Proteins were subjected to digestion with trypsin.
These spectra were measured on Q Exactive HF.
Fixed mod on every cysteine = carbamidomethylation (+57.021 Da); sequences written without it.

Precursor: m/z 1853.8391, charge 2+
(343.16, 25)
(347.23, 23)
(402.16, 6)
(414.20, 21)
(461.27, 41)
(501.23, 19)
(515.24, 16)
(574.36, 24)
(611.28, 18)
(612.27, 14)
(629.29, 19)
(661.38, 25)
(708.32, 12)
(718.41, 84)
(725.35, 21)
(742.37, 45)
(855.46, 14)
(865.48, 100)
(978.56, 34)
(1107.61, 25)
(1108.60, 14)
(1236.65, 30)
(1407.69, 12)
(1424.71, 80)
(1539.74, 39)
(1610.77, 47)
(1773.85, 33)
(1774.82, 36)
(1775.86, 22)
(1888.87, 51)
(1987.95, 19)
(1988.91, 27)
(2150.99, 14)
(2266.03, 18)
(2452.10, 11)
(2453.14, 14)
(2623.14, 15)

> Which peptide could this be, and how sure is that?
NIDASQLLDDGNGENYVDYADGMEEIFGSLNSLK
Confidence: 0.99

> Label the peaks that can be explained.
y3 +SLK at 347.23, y4 +N at 461.27, y5 +L at 574.36, y7 +GS at 718.41, y8 +F at 865.48, y9 +I at 978.56, y10 +E at 1107.61, y11 +E at 1236.65, y13 +GM at 1424.71, y14 +D at 1539.74, y15 +A at 1610.77, y16 +Y at 1773.85, y17 +D at 1888.87, y18 +V at 1987.95, y19 +Y at 2150.99, b3 +NID at 343.16, b4 +A at 414.20, b5 +S at 501.23, b6 +Q at 629.29, b7 +L at 742.37, b8 +L at 855.46, y13-NH3 at 1407.69, b6-H2O at 611.28, b6-NH3 at 612.27, b7-NH3 at 725.35, internal DASQ at 402.16